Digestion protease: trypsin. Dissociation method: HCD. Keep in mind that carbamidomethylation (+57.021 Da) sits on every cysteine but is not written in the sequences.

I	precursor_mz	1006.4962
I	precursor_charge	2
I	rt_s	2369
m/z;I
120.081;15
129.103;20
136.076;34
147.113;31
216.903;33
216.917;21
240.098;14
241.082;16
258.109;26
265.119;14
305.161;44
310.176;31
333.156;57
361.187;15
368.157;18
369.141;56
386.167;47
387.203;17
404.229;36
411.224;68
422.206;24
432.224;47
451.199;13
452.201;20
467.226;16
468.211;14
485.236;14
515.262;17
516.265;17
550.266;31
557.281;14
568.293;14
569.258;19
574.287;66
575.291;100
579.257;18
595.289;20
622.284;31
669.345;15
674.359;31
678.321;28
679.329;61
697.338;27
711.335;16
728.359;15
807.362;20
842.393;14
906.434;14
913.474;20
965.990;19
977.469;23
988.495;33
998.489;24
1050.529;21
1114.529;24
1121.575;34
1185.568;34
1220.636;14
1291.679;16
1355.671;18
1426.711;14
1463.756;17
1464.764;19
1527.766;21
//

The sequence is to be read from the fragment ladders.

Since the precursor at m/z 1006.4962 has charge 2+, its neutral mass is 2010.978 Da.

y series, C-terminal end first, starting from the mass of water plus a proton (19.018):
y1 147.113: +128.095 = K
y3 422.206: +275.093 = a gap, perhaps M(+15.99) + Q
y4 550.266: +128.060 = Q
y5 678.321: +128.055 = Q
y6 807.362: +129.041 = E
y7 906.434: +99.072 = V
y8 977.469: +71.035 = A
y9 1114.529: +137.060 = H
y10 1185.568: +71.039 = A
y12 1355.671: +170.103 = a gap, perhaps A + V, or G + L/I
y13 1426.711: +71.040 = A
y14 1527.766: +101.055 = T
From the last y ion to the intact peptide (MH+): 484.22 = unidentified residues

Here is the b series, read from the N-terminus and starting from a proton (1.007):
b2 258.109: +257.102 = a gap, perhaps A + W, or C(+57.02) + P, or E + Q
b3 386.167: +128.058 = Q
b4 485.236: +99.069 = V
b? 728.359: +243.123 = a gap, perhaps D + K, or R + S

Between the cleavages of b 728.359 and y 1355.671, by the precursor mass: 71.04 = A
Between the cleavages of b 728.359 and y 1185.568, by the precursor mass: 99.07 = V

Result: [gap 257.102]QVTAAVAHAVEQQ[gap 275.093]K, incomplete where a mass is shown.

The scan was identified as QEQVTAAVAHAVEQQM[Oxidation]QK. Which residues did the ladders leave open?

QE weighs 257.101, for the gap of 257.102.
M[Oxidation]Q weighs 275.094, for the gap of 275.093.
The whole peptide comes to 2010.979 Da, against 2010.978 measured.

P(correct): 99%
Peak labels:
369.141: b3-NH3
386.167: b3
1121.575: y10-CH4SO
1185.568: y10
147.113: y1
550.266: y4
678.321: y5
258.109: b2
422.206: y3
1114.529: y9
977.469: y8
1050.529: y9-CH4SO
1527.766: y14
129.103: y1-H2O
913.474: y8-CH4SO
807.362: y6
1464.764: y14-CH4SO isotope
569.258: b5-NH3
368.157: b3-H2O
1355.671: y12
1463.756: y14-CH4SO
467.226: b4-H2O
711.335: b7-NH3
241.082: b2-NH3
1291.679: y12-CH4SO
728.359: b7
468.211: b4-NH3
240.098: b2-H2O
906.434: y7
1220.636: y11-CH4SO
1426.711: y13
485.236: b4